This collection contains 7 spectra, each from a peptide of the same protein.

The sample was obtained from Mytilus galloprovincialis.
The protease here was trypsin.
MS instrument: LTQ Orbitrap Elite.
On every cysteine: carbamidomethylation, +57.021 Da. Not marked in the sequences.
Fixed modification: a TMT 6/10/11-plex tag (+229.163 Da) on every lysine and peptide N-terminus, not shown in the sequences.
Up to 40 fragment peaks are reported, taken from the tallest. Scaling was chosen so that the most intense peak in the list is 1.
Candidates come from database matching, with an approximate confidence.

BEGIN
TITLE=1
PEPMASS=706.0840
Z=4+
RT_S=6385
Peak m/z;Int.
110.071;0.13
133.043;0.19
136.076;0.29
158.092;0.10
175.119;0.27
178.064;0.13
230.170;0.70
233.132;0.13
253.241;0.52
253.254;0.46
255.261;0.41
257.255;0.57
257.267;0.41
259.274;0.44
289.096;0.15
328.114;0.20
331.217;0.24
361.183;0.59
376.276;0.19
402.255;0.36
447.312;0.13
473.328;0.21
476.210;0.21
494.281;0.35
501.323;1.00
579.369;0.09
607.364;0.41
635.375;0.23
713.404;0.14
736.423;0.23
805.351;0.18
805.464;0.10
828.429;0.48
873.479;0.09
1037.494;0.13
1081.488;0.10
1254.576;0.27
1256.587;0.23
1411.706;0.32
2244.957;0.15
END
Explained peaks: y1 = 376.276 | y2 = 447.312 | y4 = 635.375 | y5 = 736.423 | y6 = 873.479 | b1 = 331.217 | b2 = 402.255 | b3 = 501.323 | b5 = 713.404 | b6 = 828.429 | a3 = 473.328 | int PDD = 328.114 | imm(H) = 110.071 | imm(C(cam)) = 133.043 | cleaved tag = 230.170
Interpretation: TAVPDDCQVCQCVADHTGMAK - 99%

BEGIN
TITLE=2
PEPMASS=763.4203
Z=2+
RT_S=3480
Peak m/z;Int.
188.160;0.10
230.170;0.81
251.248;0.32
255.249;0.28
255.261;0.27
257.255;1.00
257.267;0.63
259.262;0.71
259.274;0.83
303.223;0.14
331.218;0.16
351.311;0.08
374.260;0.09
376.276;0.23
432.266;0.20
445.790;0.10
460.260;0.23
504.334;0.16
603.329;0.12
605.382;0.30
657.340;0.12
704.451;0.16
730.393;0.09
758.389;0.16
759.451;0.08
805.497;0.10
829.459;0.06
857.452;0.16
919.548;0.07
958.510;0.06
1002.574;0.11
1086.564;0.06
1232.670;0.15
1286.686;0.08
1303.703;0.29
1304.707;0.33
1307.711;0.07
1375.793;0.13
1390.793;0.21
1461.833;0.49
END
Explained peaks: y1 = 376.276 | y2 = 504.334 | y3 = 605.382 | y4 = 704.451 | y5 = 805.497 | y6 = 919.548 | b1 = 331.218 | b2 = 460.260 | y7-64 = 1002.574 | b4-64 = 657.340 | b5-64 = 758.389 | b6-64 = 857.452 | b7-64 = 958.510 | b8-64 = 1086.564 | a1 = 303.223 | a2 = 432.266 | cleaved tag = 230.170
Interpretation: TEM[+15.9949]NTVTQK - 99%

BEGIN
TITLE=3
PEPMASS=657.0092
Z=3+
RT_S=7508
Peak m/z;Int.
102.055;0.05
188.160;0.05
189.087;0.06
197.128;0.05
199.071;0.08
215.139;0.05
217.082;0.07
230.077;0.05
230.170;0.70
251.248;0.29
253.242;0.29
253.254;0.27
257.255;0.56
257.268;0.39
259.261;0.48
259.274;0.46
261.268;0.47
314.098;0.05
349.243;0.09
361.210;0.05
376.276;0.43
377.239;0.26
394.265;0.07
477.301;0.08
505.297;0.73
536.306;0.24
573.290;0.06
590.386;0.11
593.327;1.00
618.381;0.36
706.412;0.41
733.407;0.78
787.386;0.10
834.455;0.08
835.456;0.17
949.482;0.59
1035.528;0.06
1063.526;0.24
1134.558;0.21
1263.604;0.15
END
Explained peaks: y1 = 376.276 | y2 = 536.306 | y3 = 593.327 | y4 = 706.412 | y5 = 835.456 | b1 = 377.239 | b2 = 505.297 | b3 = 618.381 | b4 = 733.407 | b5 = 834.455 | b6 = 949.482 | b7 = 1063.526 | b8 = 1134.558 | b9 = 1263.604 | a1 = 349.243 | a2 = 477.301 | a3 = 590.386 | a7 = 1035.528 | int DT-28 = 189.087 | int DT-18 = 199.071 | int DT = 217.082 | int DN = 230.077 | imm(E) = 102.055 | cleaved tag = 230.170
Interpretation: FQLDTDNAELGCK - 99%

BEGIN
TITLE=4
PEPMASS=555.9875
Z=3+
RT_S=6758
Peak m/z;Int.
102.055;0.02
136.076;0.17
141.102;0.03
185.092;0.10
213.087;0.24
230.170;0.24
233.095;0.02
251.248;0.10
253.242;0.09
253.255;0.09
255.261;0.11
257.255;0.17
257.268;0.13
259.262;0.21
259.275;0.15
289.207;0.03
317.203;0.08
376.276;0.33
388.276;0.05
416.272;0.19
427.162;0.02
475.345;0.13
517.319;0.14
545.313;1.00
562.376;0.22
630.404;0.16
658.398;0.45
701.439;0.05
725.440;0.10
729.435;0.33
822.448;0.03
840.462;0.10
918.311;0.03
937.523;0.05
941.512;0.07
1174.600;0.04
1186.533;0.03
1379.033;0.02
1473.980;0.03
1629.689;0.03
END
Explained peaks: y1 = 376.276 | y2 = 475.345 | y3 = 562.376 | y4 = 725.440 | y5 = 840.462 | y6 = 937.523 | b1 = 317.203 | b2 = 416.272 | b3 = 545.313 | b4 = 658.398 | b5 = 729.435 | b7 = 941.512 | a1 = 289.207 | a2 = 388.276 | a3 = 517.319 | a4 = 630.404 | a5 = 701.439 | int PD-28 = 185.092 | int PD = 213.087 | imm(E) = 102.055 | imm(Y) = 136.076 | cleaved tag = 230.170
Interpretation: SVEIAPDYSVK - 99%

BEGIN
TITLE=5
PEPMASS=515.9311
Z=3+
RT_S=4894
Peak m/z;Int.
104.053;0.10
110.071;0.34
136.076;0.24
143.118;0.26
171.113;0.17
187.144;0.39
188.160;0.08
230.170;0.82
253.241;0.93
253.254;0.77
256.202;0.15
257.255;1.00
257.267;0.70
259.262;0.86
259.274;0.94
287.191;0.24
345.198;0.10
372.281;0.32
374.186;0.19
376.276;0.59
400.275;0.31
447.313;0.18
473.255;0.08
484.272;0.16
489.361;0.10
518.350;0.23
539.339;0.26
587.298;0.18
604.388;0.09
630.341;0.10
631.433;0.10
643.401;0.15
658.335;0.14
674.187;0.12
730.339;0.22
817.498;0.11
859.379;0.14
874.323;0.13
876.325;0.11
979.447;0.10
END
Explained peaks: y1 = 376.276 | y2 = 539.339 | b1 = 345.198 | b4^2+ = 374.186 | b2-17 = 484.272 | b4-17 = 730.339 | b5-17 = 859.379 | imm(M) = 104.053 | imm(Y) = 136.076 | cleaved tag = 230.170
Interpretation: DRMDEMYK - 99%

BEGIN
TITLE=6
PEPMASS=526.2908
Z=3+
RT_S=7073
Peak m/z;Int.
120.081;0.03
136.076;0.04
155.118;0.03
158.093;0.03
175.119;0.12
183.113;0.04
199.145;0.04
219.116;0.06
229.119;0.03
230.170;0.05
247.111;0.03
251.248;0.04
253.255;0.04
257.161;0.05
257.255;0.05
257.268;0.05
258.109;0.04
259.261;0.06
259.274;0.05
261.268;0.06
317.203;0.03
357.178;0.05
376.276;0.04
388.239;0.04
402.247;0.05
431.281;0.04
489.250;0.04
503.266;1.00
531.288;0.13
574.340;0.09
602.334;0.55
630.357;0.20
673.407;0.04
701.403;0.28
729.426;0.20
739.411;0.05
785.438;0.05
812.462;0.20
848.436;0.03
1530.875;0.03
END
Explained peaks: y1 = 175.119 | y3 = 402.247 | y4 = 531.288 | y5 = 630.357 | y6 = 729.426 | b1 = 317.203 | b2 = 388.239 | b3 = 503.266 | b4 = 602.334 | b5 = 701.403 | b6 = 848.436 | y1-17 = 158.093 | y2-17 = 257.161 | y7-64 = 812.462 | a4 = 574.340 | a5 = 673.407 | int VV = 199.145 | int VM[+15.9949]-28 = 219.116 | int VE = 229.119 | int VM[+15.9949] = 247.111 | int EQ = 258.109 | int VEQ = 357.178 | cleaved tag = 230.170
Interpretation: SADVVM[+15.9949]VVEQVR - 99%

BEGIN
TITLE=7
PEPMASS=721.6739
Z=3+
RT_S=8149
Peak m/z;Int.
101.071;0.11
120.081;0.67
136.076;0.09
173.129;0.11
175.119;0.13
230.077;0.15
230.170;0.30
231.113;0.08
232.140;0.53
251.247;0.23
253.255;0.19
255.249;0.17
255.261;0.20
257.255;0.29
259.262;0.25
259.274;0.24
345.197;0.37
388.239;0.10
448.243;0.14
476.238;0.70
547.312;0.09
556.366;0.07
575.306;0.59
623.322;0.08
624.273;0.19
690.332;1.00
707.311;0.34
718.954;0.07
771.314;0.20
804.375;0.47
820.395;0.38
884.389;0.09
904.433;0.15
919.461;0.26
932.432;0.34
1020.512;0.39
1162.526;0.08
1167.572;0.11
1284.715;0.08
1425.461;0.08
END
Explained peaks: y1 = 175.119 | y2 = 232.140 | y5 = 624.273 | y6 = 771.314 | y7 = 884.389 | b1 = 345.197 | b2 = 476.238 | b3 = 575.306 | b4 = 690.332 | b5 = 804.375 | b6 = 932.432 | y6-64 = 707.311 | y7-64 = 820.395 | y8-64 = 919.461 | y9-64 = 1020.512 | y10-64 = 1167.572 | a2 = 448.243 | a3 = 547.312 | a6 = 904.433 | int DN = 230.077 | imm(Q) = 101.071 | imm(F) = 120.081 | imm(Y) = 136.076 | cleaved tag = 230.170
Interpretation: DMVDNQFTVIM[+15.9949]NYDGR - 99%

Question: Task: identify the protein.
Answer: VWFD domain-containing protein (MGAL_10B075027, A0A8B6DL53).